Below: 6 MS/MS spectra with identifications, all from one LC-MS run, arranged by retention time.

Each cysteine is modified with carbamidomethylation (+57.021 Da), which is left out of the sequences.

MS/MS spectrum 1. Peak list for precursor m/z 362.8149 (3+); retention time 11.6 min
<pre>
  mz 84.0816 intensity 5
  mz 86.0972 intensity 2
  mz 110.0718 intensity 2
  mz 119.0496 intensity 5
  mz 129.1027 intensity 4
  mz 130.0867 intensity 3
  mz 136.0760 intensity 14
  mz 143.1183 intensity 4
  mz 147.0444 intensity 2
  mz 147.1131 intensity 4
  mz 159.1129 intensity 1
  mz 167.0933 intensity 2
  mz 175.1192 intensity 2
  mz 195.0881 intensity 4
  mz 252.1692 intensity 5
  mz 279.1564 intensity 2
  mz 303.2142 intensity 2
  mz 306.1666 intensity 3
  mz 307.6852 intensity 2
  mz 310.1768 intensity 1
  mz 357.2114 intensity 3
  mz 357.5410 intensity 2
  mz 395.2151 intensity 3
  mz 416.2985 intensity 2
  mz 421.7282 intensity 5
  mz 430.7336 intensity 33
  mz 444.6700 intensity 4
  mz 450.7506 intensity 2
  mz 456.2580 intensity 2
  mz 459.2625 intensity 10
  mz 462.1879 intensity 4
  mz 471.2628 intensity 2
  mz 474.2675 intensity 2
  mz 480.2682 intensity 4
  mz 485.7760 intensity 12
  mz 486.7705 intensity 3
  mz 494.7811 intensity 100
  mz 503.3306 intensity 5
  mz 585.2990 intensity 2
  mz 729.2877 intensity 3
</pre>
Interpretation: YGHGDSCYK (0.90)
Fragment annotation:
<pre>
  mz 84.0816 intensity 5 immonium K-NH3
  mz 86.0972 intensity 2 n/a
  mz 110.0718 intensity 2 immonium H
  mz 119.0496 intensity 5 n/a
  mz 129.1027 intensity 4 y1-H2O
  mz 130.0867 intensity 3 y1-NH3
  mz 136.0760 intensity 14 immonium Y
  mz 143.1183 intensity 4 n/a
  mz 147.0444 intensity 2 n/a
  mz 147.1131 intensity 4 y1
  mz 159.1129 intensity 1 n/a
  mz 167.0933 intensity 2 n/a
  mz 175.1192 intensity 2 n/a
  mz 195.0881 intensity 4 n/a
  mz 252.1692 intensity 5 n/a
  mz 279.1564 intensity 2 n/a
  mz 303.2142 intensity 2 n/a
  mz 306.1666 intensity 3 n/a
  mz 307.6852 intensity 2 n/a
  mz 310.1768 intensity 1 y2
  mz 357.2114 intensity 3 n/a
  mz 357.5410 intensity 2 n/a
  mz 395.2151 intensity 3 n/a
  mz 416.2985 intensity 2 n/a
  mz 421.7282 intensity 5 n/a
  mz 430.7336 intensity 33 n/a
  mz 444.6700 intensity 4 n/a
  mz 450.7506 intensity 2 n/a
  mz 456.2580 intensity 2 n/a
  mz 459.2625 intensity 10 n/a
  mz 462.1879 intensity 4 y8++
  mz 471.2628 intensity 2 n/a
  mz 474.2675 intensity 2 n/a
  mz 480.2682 intensity 4 n/a
  mz 485.7760 intensity 12 n/a
  mz 486.7705 intensity 3 n/a
  mz 494.7811 intensity 100 n/a
  mz 503.3306 intensity 5 n/a
  mz 585.2990 intensity 2 n/a
  mz 729.2877 intensity 3 y6
</pre>
Probable second peptide in the scan: VAREESLRK [z=3] - y2 303.2142, y3 416.2985, b4 456.2580, y4 503.3306, b5 585.2990

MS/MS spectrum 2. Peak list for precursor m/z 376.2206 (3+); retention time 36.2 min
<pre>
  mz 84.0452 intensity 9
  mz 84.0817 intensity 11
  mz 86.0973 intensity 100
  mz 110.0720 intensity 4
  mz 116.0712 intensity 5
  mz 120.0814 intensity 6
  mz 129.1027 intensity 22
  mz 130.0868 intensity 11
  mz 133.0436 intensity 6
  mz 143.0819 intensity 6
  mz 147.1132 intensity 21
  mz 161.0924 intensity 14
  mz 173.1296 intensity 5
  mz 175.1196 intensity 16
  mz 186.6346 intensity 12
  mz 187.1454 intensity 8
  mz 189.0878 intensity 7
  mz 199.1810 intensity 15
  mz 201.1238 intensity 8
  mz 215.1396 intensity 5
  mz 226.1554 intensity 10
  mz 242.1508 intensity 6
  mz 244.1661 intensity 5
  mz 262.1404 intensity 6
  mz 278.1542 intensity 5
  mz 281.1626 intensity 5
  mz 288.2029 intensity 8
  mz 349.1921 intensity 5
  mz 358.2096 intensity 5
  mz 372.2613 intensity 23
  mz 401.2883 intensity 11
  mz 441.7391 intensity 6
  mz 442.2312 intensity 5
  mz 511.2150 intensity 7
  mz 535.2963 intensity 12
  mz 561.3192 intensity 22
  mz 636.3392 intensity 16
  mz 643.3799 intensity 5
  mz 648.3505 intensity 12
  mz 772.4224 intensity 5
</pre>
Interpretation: ILQEGVDPKK (0.90)
Fragment annotation:
<pre>
  mz 84.0452 intensity 9 immonium E-H2O
  mz 84.0817 intensity 11 immonium K-NH3
  mz 86.0973 intensity 100 immonium L/I
  mz 110.0720 intensity 4 n/a
  mz 116.0712 intensity 5 n/a
  mz 120.0814 intensity 6 n/a
  mz 129.1027 intensity 22 y1-H2O
  mz 130.0868 intensity 11 y1-NH3
  mz 133.0436 intensity 6 n/a
  mz 143.0819 intensity 6 n/a
  mz 147.1132 intensity 21 y1
  mz 161.0924 intensity 14 n/a
  mz 173.1296 intensity 5 n/a
  mz 175.1196 intensity 16 n/a
  mz 186.6346 intensity 12 y3++
  mz 187.1454 intensity 8 n/a
  mz 189.0878 intensity 7 n/a
  mz 199.1810 intensity 15 a2
  mz 201.1238 intensity 8 n/a
  mz 215.1396 intensity 5 n/a
  mz 226.1554 intensity 10 PK internal
  mz 242.1508 intensity 6 LQ internal
  mz 244.1661 intensity 5 n/a
  mz 262.1404 intensity 6 n/a
  mz 278.1542 intensity 5 n/a
  mz 281.1626 intensity 5 n/a
  mz 288.2029 intensity 8 n/a
  mz 349.1921 intensity 5 n/a
  mz 358.2096 intensity 5 n/a
  mz 372.2613 intensity 23 y3
  mz 401.2883 intensity 11 n/a
  mz 441.7391 intensity 6 y8-H2O++
  mz 442.2312 intensity 5 y8-NH3++
  mz 511.2150 intensity 7 n/a
  mz 535.2963 intensity 12 n/a
  mz 561.3192 intensity 22 n/a
  mz 636.3392 intensity 16 n/a
  mz 643.3799 intensity 5 y6
  mz 648.3505 intensity 12 n/a
  mz 772.4224 intensity 5 y7
</pre>

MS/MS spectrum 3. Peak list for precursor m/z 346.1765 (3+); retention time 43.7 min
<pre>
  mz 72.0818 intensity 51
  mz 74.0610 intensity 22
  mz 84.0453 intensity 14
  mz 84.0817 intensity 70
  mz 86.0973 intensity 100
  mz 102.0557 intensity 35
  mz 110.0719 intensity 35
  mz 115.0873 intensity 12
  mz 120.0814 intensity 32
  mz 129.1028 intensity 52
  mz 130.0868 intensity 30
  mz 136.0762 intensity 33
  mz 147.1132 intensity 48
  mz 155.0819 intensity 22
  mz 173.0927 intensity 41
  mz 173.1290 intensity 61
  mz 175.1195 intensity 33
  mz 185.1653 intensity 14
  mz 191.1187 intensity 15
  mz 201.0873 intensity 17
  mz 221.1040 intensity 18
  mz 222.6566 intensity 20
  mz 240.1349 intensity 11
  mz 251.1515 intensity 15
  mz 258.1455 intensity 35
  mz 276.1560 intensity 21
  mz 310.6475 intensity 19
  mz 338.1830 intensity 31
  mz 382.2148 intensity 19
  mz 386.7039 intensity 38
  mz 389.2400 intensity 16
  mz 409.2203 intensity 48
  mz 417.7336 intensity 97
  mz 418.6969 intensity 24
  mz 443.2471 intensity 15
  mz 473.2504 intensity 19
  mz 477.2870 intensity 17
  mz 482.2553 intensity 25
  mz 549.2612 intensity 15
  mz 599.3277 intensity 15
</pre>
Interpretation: SLHM(+15.99)YLEK (0.99)
Fragment annotation:
<pre>
  mz 72.0818 intensity 51 n/a
  mz 74.0610 intensity 22 y1++
  mz 84.0453 intensity 14 immonium E-H2O
  mz 84.0817 intensity 70 immonium K-NH3
  mz 86.0973 intensity 100 immonium L/I
  mz 102.0557 intensity 35 immonium E
  mz 110.0719 intensity 35 immonium H
  mz 115.0873 intensity 12 n/a
  mz 120.0814 intensity 32 n/a
  mz 129.1028 intensity 52 y1-H2O
  mz 130.0868 intensity 30 y1-NH3
  mz 136.0762 intensity 33 immonium Y
  mz 147.1132 intensity 48 y1
  mz 155.0819 intensity 22 n/a
  mz 173.0927 intensity 41 n/a
  mz 173.1290 intensity 61 a2
  mz 175.1195 intensity 33 n/a
  mz 185.1653 intensity 14 n/a
  mz 191.1187 intensity 15 n/a
  mz 201.0873 intensity 17 n/a
  mz 221.1040 intensity 18 n/a
  mz 222.6566 intensity 20 n/a
  mz 240.1349 intensity 11 n/a
  mz 251.1515 intensity 15 n/a
  mz 258.1455 intensity 35 y2-H2O
  mz 276.1560 intensity 21 y2
  mz 310.6475 intensity 19 n/a
  mz 338.1830 intensity 31 b3
  mz 382.2148 intensity 19 n/a
  mz 386.7039 intensity 38 n/a
  mz 389.2400 intensity 16 y3
  mz 409.2203 intensity 48 n/a
  mz 417.7336 intensity 97 n/a
  mz 418.6969 intensity 24 n/a
  mz 443.2471 intensity 15 n/a
  mz 473.2504 intensity 19 n/a
  mz 477.2870 intensity 17 n/a
  mz 482.2553 intensity 25 n/a
  mz 549.2612 intensity 15 n/a
  mz 599.3277 intensity 15 n/a
</pre>

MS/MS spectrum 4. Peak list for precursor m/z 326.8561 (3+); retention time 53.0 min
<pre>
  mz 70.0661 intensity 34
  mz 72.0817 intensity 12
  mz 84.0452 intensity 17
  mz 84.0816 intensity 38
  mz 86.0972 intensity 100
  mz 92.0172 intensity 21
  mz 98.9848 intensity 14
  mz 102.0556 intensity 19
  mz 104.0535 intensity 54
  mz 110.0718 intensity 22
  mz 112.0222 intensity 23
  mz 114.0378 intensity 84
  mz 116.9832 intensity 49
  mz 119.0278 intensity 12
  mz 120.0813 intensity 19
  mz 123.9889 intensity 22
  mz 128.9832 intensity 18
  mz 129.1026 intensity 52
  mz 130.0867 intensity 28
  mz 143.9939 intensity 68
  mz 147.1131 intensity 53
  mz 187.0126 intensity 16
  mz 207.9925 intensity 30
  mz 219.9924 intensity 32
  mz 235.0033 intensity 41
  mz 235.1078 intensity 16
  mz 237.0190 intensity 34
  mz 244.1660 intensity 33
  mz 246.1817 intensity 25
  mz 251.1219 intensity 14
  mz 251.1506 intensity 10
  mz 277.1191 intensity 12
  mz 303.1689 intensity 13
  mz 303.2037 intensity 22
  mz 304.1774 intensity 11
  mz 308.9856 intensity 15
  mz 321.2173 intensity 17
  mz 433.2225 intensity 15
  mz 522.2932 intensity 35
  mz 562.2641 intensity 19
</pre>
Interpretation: RFEELGVK selected as M+1 (0.85)
Fragment annotation:
<pre>
  mz 70.0661 intensity 34 n/a
  mz 72.0817 intensity 12 immonium V
  mz 84.0452 intensity 17 immonium E-H2O
  mz 84.0816 intensity 38 immonium K-NH3
  mz 86.0972 intensity 100 immonium L/I
  mz 92.0172 intensity 21 n/a
  mz 98.9848 intensity 14 n/a
  mz 102.0556 intensity 19 immonium E
  mz 104.0535 intensity 54 n/a
  mz 110.0718 intensity 22 n/a
  mz 112.0222 intensity 23 n/a
  mz 114.0378 intensity 84 n/a
  mz 116.9832 intensity 49 n/a
  mz 119.0278 intensity 12 n/a
  mz 120.0813 intensity 19 immonium F
  mz 123.9889 intensity 22 n/a
  mz 128.9832 intensity 18 n/a
  mz 129.1026 intensity 52 y1-H2O
  mz 130.0867 intensity 28 y1-NH3
  mz 143.9939 intensity 68 n/a
  mz 147.1131 intensity 53 y1
  mz 187.0126 intensity 16 n/a
  mz 207.9925 intensity 30 n/a
  mz 219.9924 intensity 32 n/a
  mz 235.0033 intensity 41 n/a
  mz 235.1078 intensity 16 n/a
  mz 237.0190 intensity 34 n/a
  mz 244.1660 intensity 33 n/a
  mz 246.1817 intensity 25 y2
  mz 251.1219 intensity 14 n/a
  mz 251.1506 intensity 10 n/a
  mz 277.1191 intensity 12 n/a
  mz 303.1689 intensity 13 n/a
  mz 303.2037 intensity 22 y3
  mz 304.1774 intensity 11 b2
  mz 308.9856 intensity 15 n/a
  mz 321.2173 intensity 17 n/a
  mz 433.2225 intensity 15 b3
  mz 522.2932 intensity 35 n/a
  mz 562.2641 intensity 19 b4
</pre>

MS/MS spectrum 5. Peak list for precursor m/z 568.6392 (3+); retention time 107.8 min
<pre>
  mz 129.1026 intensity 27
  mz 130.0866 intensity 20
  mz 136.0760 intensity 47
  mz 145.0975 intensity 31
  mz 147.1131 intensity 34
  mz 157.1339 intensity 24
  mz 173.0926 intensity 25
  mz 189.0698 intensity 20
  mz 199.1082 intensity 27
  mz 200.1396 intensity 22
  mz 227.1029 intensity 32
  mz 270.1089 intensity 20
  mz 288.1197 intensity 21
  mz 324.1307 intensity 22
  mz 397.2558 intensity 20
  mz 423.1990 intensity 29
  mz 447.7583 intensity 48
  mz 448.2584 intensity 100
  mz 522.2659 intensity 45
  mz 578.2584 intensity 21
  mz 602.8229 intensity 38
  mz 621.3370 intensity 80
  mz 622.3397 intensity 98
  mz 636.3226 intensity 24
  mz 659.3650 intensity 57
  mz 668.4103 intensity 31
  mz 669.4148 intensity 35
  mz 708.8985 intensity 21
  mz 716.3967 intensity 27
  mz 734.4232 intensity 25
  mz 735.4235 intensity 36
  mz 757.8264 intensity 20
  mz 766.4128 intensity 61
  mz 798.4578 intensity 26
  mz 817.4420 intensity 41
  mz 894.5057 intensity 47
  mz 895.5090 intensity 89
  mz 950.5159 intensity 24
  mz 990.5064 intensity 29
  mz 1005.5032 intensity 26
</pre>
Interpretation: ATDVLTITTDRCPLK (0.90)
Fragment annotation:
<pre>
  mz 129.1026 intensity 27 y1-H2O
  mz 130.0866 intensity 20 y1-NH3
  mz 136.0760 intensity 47 n/a
  mz 145.0975 intensity 31 a2
  mz 147.1131 intensity 34 y1
  mz 157.1339 intensity 24 n/a
  mz 173.0926 intensity 25 b2
  mz 189.0698 intensity 20 n/a
  mz 199.1082 intensity 27 n/a
  mz 200.1396 intensity 22 n/a
  mz 227.1029 intensity 32 n/a
  mz 270.1089 intensity 20 b3-H2O
  mz 288.1197 intensity 21 b3
  mz 324.1307 intensity 22 n/a
  mz 397.2558 intensity 20 n/a
  mz 423.1990 intensity 29 n/a
  mz 447.7583 intensity 48 n/a
  mz 448.2584 intensity 100 n/a
  mz 522.2659 intensity 45 n/a
  mz 578.2584 intensity 21 n/a
  mz 602.8229 intensity 38 y10++
  mz 621.3370 intensity 80 n/a
  mz 622.3397 intensity 98 n/a
  mz 636.3226 intensity 24 n/a
  mz 659.3650 intensity 57 y11++
  mz 668.4103 intensity 31 n/a
  mz 669.4148 intensity 35 n/a
  mz 708.8985 intensity 21 y12++
  mz 716.3967 intensity 27 n/a
  mz 734.4232 intensity 25 n/a
  mz 735.4235 intensity 36 n/a
  mz 757.8264 intensity 20 n/a
  mz 766.4128 intensity 61 y13++
  mz 798.4578 intensity 26 n/a
  mz 817.4420 intensity 41 n/a
  mz 894.5057 intensity 47 n/a
  mz 895.5090 intensity 89 n/a
  mz 950.5159 intensity 24 n/a
  mz 990.5064 intensity 29 y8
  mz 1005.5032 intensity 26 n/a
</pre>

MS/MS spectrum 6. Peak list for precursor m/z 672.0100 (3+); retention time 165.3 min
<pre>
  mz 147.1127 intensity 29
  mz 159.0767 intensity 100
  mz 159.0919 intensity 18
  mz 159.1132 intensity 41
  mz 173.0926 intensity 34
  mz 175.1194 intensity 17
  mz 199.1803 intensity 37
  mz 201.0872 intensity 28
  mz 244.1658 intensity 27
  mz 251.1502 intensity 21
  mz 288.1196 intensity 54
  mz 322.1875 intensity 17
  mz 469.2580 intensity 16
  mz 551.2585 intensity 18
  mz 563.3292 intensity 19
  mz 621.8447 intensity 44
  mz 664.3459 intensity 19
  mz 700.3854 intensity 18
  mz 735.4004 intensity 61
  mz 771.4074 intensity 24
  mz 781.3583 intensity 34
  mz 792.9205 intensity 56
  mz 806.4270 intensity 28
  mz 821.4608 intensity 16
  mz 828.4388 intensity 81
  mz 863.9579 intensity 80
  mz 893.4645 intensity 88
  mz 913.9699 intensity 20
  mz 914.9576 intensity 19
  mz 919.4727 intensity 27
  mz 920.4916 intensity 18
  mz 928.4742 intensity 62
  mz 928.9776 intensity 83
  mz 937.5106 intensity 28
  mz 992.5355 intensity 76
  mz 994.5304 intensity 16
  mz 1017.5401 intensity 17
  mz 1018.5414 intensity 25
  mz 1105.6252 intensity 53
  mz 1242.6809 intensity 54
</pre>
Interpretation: SAEAADAGVHLVSGWQIFR (0.99)
Fragment annotation:
<pre>
  mz 147.1127 intensity 29 n/a
  mz 159.0767 intensity 100 b2
  mz 159.0919 intensity 18 immonium W
  mz 159.1132 intensity 41 n/a
  mz 173.0926 intensity 34 AE-CO internal
  mz 175.1194 intensity 17 y1
  mz 199.1803 intensity 37 n/a
  mz 201.0872 intensity 28 AE internal
  mz 244.1658 intensity 27 n/a
  mz 251.1502 intensity 21 HL internal
  mz 288.1196 intensity 54 b3
  mz 322.1875 intensity 17 y2
  mz 469.2580 intensity 16 n/a
  mz 551.2585 intensity 18 n/a
  mz 563.3292 intensity 19 y4
  mz 621.8447 intensity 44 y10++
  mz 664.3459 intensity 19 n/a
  mz 700.3854 intensity 18 n/a
  mz 735.4004 intensity 61 y13++
  mz 771.4074 intensity 24 n/a
  mz 781.3583 intensity 34 n/a
  mz 792.9205 intensity 56 y14++
  mz 806.4270 intensity 28 y6
  mz 821.4608 intensity 16 n/a
  mz 828.4388 intensity 81 y15++
  mz 863.9579 intensity 80 y16++
  mz 893.4645 intensity 88 y7
  mz 913.9699 intensity 20 n/a
  mz 914.9576 intensity 19 n/a
  mz 919.4727 intensity 27 y17-H2O++
  mz 920.4916 intensity 18 n/a
  mz 928.4742 intensity 62 y17++
  mz 928.9776 intensity 83 y17++ iso1
  mz 937.5106 intensity 28 n/a
  mz 992.5355 intensity 76 y8
  mz 994.5304 intensity 16 n/a
  mz 1017.5401 intensity 17 n/a
  mz 1018.5414 intensity 25 n/a
  mz 1105.6252 intensity 53 y9
  mz 1242.6809 intensity 54 y10
</pre>

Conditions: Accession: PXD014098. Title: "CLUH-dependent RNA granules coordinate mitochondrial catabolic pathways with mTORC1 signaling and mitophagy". The sample comes from Mus musculus. The proteins were cleaved with trypsin. Measured on Q Exactive (HCD).